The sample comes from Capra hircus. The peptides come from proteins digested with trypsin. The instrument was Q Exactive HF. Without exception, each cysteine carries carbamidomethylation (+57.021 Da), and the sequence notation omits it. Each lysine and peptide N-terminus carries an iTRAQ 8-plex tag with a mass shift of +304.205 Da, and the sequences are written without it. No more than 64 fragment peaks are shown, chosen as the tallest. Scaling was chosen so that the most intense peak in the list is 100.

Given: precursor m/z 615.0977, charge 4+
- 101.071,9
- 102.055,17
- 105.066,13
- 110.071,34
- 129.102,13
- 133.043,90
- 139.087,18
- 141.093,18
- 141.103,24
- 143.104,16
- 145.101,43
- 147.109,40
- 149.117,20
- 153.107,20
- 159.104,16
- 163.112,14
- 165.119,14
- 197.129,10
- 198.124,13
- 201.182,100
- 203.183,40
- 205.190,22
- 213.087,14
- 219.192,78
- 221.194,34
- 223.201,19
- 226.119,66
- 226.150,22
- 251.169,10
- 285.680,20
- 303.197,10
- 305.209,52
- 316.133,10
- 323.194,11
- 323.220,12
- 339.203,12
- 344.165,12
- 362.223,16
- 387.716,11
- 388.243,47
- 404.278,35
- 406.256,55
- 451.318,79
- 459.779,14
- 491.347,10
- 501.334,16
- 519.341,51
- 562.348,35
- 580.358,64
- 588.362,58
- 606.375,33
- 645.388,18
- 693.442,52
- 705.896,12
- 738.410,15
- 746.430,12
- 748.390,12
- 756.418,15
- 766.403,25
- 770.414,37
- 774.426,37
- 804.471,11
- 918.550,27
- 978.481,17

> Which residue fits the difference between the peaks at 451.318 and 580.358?
The separation is 129.040, consistent with glutamate (E) at residue mass 129.043.

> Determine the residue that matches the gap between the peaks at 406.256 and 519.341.
The spacing comes out at 113.085. That corresponds to leucine or isoleucine (L/I), residue mass 113.084.

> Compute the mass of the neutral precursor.
Evaluating 4 × (m/z − 1.00728) gives 2456.362 Da.

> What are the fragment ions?
101.071 Imm-Q, 102.055 Imm-E, 133.043 Imm-C(cam), 305.209 tag ion, 339.203 int PQI, 406.256 b1, 451.318 y1, 459.779 y5^2+, 491.347 a2, 501.334 b2-H2O, 519.341 b2, 562.348 y2-H2O, 580.358 y2, 588.362 b3-H2O, 606.375 b3, 645.388 int PDK, 693.442 y3, 705.896 b7^2+, 738.410 a4, 748.390 b4-H2O, 766.403 b4, 770.414 b8^2+, 774.426 int PDKE, 804.471 y4-NH3, 918.550 y5, 978.481 b6

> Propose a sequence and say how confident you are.
TLSCPDKEPQIEK
Probability correct: 0.99
Lower-ranked matches: n/a